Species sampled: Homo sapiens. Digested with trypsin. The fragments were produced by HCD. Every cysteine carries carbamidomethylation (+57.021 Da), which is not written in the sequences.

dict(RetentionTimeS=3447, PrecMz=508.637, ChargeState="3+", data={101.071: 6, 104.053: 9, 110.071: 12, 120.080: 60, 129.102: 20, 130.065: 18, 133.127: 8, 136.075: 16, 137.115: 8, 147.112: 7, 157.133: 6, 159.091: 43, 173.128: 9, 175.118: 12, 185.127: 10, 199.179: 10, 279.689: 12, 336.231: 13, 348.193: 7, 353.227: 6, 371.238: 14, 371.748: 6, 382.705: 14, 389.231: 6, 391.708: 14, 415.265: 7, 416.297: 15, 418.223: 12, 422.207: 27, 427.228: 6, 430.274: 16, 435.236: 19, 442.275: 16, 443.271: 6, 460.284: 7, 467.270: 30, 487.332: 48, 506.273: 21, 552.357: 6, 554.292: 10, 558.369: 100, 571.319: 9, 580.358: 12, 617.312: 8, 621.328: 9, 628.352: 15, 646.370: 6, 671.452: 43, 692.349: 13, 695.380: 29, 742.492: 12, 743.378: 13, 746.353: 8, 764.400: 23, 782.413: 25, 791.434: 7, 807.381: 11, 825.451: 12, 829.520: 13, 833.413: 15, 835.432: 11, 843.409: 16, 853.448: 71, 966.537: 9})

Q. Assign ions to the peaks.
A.
y1 +K	147.112
y3 +LR	416.297
y4 +A	487.332
y5 +A	558.369
y5^2	279.689
y6 +L	671.452
y6^2	336.231
y7 +A	742.492
y7^2	371.748
y8 +S	829.520
y8^2	415.265
b3 +RPV	353.227
b4 +N	467.270
b5 +L	580.358
b6 +D	695.380
b6^2	348.193
b7 +S	782.413
b7^2	391.708
b8 +A	853.448
b8^2	427.228
b9 +L	966.537
y1-H2O	129.102
b7-H2O	764.400
b7-H2O^2	382.705
b8-H2O	835.432
b8-H2O^2	418.223
a5	552.357
a8	825.451
int(AL-CO)	157.133
int(AL)	185.127

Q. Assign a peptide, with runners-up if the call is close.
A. RPVNLDSALAALRK
Confidence in the match: very strong, 99%
Competing matches: -

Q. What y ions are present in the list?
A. y1, y3, y4, y5, y6, y7 and y8.

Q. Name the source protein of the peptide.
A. Leucine repeat adapter protein 25 (FAM89B, Q8N5H3), residues 82 to 95.